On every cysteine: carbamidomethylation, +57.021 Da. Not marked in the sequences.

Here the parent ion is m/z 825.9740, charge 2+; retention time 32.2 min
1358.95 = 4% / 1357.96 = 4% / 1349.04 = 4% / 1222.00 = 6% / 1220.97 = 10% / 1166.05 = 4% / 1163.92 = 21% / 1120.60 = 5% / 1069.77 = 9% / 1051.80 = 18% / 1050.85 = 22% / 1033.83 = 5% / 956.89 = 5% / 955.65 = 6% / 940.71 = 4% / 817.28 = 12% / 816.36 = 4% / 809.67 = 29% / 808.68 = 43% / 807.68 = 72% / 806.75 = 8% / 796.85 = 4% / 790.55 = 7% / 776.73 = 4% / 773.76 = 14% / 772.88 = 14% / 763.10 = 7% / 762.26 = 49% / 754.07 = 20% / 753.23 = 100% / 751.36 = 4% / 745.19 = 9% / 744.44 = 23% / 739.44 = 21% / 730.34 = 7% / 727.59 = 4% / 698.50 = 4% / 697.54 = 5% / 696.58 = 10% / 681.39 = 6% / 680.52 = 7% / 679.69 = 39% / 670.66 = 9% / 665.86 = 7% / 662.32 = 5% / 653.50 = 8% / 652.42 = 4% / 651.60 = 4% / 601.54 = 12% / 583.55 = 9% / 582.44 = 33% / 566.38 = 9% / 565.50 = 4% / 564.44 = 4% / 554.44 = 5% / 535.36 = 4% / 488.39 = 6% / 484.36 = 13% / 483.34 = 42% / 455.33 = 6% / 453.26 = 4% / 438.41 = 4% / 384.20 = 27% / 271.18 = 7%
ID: RVNLVNKPELGHFK
P(correct): 99%
Mass error: -1.9 ppm
Neutral mass: 1649.933 Da
Residues whose order the peaks leave open: R1-L4, K7-E9
Explained peaks: b4 = 483.34; b4 13C = 484.36; y4 = 488.39; a5 = 554.44; b5-H2O = 564.44; b5 = 582.44; y5 = 601.54; b12²⁺ or b6-NH3 = 679.69; b6 = 696.58; b6 13C = 697.54; b13²⁺ = 753.23; b7-H2O = 806.75; b7-NH3 = 807.68; b7-NH3 13C = 808.68; parent-H2O²⁺ = 817.28; y8 = 955.65; b9-NH3 = 1033.83; b9 = 1050.85; b9 13C = 1051.80; y9 = 1069.77; b10 = 1163.92; b11 = 1220.97; b11 13C = 1222.00; b12 = 1357.96; b12 13C = 1358.95

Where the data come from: Species in the dataset: Mycoplasmoides genitalium G37 and Mycoplasma mycoides subsp. capri str. GM12. The sample: strain: JCVI-Syn3A; material: membrane-enriched cell fraction; genotype: synthetic minimal genome; medium: SP4 medium with 3 mg/mL maltose; time: stationary phase; extract: trypsin/Lys-C digest, C18 cleanup. Protease for the digest: trypsin. Data acquired on LTQ Orbitrap Velos Pro. Fragments were measured at unit resolution, so match them within 0.5 m/z.